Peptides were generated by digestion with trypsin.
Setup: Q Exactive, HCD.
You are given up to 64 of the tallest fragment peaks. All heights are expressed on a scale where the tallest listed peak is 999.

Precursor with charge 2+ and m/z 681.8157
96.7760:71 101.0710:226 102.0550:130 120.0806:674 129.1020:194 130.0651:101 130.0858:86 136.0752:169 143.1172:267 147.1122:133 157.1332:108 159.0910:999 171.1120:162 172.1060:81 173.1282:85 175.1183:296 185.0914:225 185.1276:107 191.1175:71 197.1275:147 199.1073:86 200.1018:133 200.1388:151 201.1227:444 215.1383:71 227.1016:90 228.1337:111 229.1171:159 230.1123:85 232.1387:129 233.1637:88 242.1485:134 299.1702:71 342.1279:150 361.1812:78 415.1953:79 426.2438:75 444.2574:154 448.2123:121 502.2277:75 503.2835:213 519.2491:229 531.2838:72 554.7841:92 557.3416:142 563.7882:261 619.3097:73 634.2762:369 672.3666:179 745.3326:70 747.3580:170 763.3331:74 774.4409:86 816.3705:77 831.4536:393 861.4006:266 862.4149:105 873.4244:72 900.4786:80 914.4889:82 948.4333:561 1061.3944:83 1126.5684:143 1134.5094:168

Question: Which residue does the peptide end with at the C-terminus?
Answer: R (arginine).

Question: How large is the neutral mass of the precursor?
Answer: The neutral mass is 1361.617 Da, from (m/z − 1.00728) × 2.

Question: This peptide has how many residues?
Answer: It has 12 residues.

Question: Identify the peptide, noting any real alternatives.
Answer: DLWSNLDASEGR
Probability correct: 0.99
Competing matches: -

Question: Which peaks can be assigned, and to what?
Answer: {"159.0910": "immonium W", "948.4333": "y9", "201.1227": "a2", "634.2762": "y6", "175.1183": "y1", "861.4006": "y8", "519.2491": "y5", "747.3580": "y7", "1134.5094": "y10", "229.1171": "b2", "102.0550": "immonium E", "232.1387": "y2", "448.2123": "y4", "415.1953": "b3", "361.1812": "y3", "502.2277": "b4"}

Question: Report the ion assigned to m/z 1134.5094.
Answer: m/z 1134.5094 is labelled y10, which refers to the last 10 residues (WSNLDASEGR), charge 1+.